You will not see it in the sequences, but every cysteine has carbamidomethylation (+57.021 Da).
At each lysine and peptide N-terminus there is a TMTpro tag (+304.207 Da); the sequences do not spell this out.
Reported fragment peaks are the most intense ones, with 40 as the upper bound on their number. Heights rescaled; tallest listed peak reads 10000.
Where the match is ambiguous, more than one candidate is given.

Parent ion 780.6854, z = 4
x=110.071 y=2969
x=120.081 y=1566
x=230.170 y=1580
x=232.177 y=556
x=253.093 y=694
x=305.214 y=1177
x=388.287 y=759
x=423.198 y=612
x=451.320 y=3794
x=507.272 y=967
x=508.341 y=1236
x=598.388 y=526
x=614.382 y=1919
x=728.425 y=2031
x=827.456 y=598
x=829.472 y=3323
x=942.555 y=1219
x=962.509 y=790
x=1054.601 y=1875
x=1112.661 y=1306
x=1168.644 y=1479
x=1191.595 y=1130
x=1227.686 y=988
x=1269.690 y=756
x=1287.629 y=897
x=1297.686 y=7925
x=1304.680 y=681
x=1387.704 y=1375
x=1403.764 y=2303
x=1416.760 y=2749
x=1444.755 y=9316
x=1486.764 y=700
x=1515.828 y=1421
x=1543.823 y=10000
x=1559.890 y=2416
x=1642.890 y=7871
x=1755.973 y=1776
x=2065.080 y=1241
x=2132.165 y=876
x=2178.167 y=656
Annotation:
451.32,y1
614.38,y2
728.43,y3
829.47,y4
942.56,y5
1112.66,y7
1227.69,y8
507.27,b2
1054.60,b4
1168.64,b5
1297.69,b6
1444.76,b7
1543.82,b8
1642.89,b9
1755.97,b10
2065.08,b13
2178.17,b14
1269.69,a6
1416.76,a7
1515.83,a8
253.09,int(HN[+0.9840])
423.20,int(IHN[+0.9840]G)
110.07,imm(H)
120.08,imm(F)
305.21,whole tag
Candidate: SDKDNEFVVIHN[+0.9840]GIITNYK (99%)
PTMs: deamidation on N12; Chemical formula: C122[13C]21H226N28[15N]6O42; Error: +0.1 ppm; Matched intensity: 81%; Backbone bonds with an ion: 16 of 18; Protein match: Glutamine--fructose-6-phosphate aminotransferase [isomerizing] 2 (Gfpt2, Q9Z2Z9); Position in protein: 109-127; Taxon: Mus musculus; Observed mass: 3118.712 Da; Residues the ladder does not order: S1-D2, K3-D4

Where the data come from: The biological source of the sample is Mus musculus. Sample details: material: chondrocytes; extract: total protein (unenriched); fraction: 04. Protease used: trypsin. Data were collected on Orbitrap Fusion Lumos.